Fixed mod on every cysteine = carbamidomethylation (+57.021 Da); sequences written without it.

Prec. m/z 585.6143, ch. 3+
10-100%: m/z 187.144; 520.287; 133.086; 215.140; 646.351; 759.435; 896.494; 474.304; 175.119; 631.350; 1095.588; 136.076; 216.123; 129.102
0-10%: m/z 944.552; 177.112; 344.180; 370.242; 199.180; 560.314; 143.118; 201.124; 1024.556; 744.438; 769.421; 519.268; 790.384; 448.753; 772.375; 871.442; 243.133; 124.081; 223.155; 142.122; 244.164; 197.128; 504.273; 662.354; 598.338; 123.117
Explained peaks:
175.119,y1 +R
520.287,y4 +PFT
772.375,y6 +HD
871.442,y7 +V
215.140,b2 +TL
197.128,b2-H2O
187.144,a2
Possible peptides:
1) TLNM(ox)NFFVHDPFTR (confidence 90%)
Modifications: oxidation on M4
Precursor mass error: -2.0 ppm
Source protein: Glutamine synthetase (glnA, A0R079)
Protein positions: 88-101
Residues whose order the peaks leave open: T1-L2, N3-F7, H9-D10, P11-T13

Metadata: In terms of species, the sample is from Mycolicibacterium smegmatis MC2 155. Proteolysis: trypsin. Measured on Q Exactive.